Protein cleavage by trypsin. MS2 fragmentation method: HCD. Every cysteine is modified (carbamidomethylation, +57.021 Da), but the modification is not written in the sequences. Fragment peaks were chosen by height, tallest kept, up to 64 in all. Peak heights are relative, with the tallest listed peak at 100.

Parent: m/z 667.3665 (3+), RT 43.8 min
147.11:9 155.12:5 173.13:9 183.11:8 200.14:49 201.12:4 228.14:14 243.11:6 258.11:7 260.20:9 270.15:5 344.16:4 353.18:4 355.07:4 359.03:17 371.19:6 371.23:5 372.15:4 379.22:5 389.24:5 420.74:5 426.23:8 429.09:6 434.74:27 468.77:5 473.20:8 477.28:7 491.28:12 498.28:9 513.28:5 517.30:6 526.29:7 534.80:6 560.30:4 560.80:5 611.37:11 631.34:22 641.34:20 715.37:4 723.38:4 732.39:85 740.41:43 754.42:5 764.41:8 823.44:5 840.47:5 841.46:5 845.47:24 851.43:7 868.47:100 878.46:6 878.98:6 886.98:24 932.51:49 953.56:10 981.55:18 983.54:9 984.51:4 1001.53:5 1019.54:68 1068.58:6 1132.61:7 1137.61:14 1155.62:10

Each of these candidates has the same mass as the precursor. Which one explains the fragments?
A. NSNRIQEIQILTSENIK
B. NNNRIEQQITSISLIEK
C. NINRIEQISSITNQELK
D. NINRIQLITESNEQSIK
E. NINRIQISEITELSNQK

Best fit: C
Looking at matched b and y ions, we get 2 for A, 3 for B, 22 for C, 7 for D and 9 for E.

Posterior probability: 99%
Explained peaks: y1 at 147.11, y2 at 260.20, y3 at 389.24, y4 at 517.30, y5 at 631.34, y6 at 732.39, y7 at 845.47, y8 at 932.51, y9 at 1019.54, y10 at 1132.61, y15++ at 886.98, b2 at 228.14, b4 at 498.28, b5 at 611.37, b6 at 740.41, b7 at 868.47, b7++ at 434.74, b8 at 981.55, b8++ at 491.28, b9 at 1068.58, b9++ at 534.80, b10 at 1155.62, y3-H2O at 371.23, y6-NH3 at 715.37, y9-H2O at 1001.53, y15-NH3++ at 878.46, b6-NH3 at 723.38, b7-NH3 at 851.43, b7-NH3++ at 426.23, b9-NH3++ at 526.29, b10-H2O at 1137.61, a2 at 200.14, a7 at 840.47, a8 at 953.56, int. IS-CO at 173.13, int. IS-H2O at 183.11, int. IS at 201.12, int. NQ at 243.11, int. EQ at 258.11, int. TNQ at 344.16, int. NQE at 372.15, int. TNQE at 473.20, int. NRIE at 513.28